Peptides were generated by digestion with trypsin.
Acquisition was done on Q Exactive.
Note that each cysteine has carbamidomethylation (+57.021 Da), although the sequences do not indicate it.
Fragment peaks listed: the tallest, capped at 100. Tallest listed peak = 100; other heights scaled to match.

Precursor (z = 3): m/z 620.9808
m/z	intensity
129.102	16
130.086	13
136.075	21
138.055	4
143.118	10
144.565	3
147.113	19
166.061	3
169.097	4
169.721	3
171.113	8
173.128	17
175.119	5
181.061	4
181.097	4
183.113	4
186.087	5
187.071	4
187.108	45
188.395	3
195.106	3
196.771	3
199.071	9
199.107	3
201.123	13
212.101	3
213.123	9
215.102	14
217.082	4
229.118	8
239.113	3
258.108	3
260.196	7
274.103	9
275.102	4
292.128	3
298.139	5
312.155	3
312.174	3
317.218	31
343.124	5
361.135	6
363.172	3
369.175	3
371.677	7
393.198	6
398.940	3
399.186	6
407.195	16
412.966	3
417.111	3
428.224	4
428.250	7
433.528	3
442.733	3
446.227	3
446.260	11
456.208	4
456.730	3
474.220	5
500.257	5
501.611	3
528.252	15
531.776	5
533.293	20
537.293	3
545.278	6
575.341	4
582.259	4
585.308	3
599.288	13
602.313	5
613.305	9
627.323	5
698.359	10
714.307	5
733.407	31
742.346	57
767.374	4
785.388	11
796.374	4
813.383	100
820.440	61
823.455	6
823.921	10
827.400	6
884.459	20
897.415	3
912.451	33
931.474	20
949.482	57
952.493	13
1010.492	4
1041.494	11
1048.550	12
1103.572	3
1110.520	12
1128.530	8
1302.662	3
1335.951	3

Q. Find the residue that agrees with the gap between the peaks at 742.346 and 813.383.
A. The spacing of 71.037 matches alanine (A), whose residue mass is 71.037.

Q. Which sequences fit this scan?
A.
  DVGRGQEAVESLSSEGLK	confident

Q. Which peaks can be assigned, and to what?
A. 147.11 [y1 +K] | 260.20 [y2 +L] | 317.22 [y3 +G] | 446.26 [y4 +E] | 533.29 [y5 +S] | 733.41 [y7 +LS] | 820.44 [y8 +S] | 949.48 [y9 +E] | 1048.55 [y10 +V] | 823.92 [y16(2+)] | 215.10 [b2 +DV] | 428.22 [b4 +GR] | 613.31 [b6 +GQ] | 742.35 [b7 +E] | 371.68 [b7(2+)] | 813.38 [b8 +A] | 407.20 [b8(2+)] | 912.45 [b9 +V] | 456.73 [b9(2+)] | 1041.49 [b10 +E] | 1128.53 [b11 +S] | 129.10 [y1-H2O] | 130.09 [y1-NH3] | 428.25 [y4-H2O] | 602.31 [y6-H2O] | 931.47 [y9-H2O] | 1110.52 [b11-H2O] | 187.11 [a2] | 585.31 [a6] | 785.39 [a8] | 884.46 [a9] | 143.12 [int(AV-CO)] | 171.11 [int(AV)] | 173.13 [int(SL-CO)] | 183.11 [int(SL-H2O)] | 186.09 [int(GQ)] | 187.07 [int(EG)] | 199.07 [int(ES-H2O)] | 201.12 [int(SL)] | 217.08 [int(ES)] | 229.12 [int(VE)] | 258.11 [int(QE)] | 274.10 [int(SEG)] | 361.14 [int(SSEG)]

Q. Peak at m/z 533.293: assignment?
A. m/z 533.293 is due to y5, that is, the last 5 residues (SEGLK), charge 1+.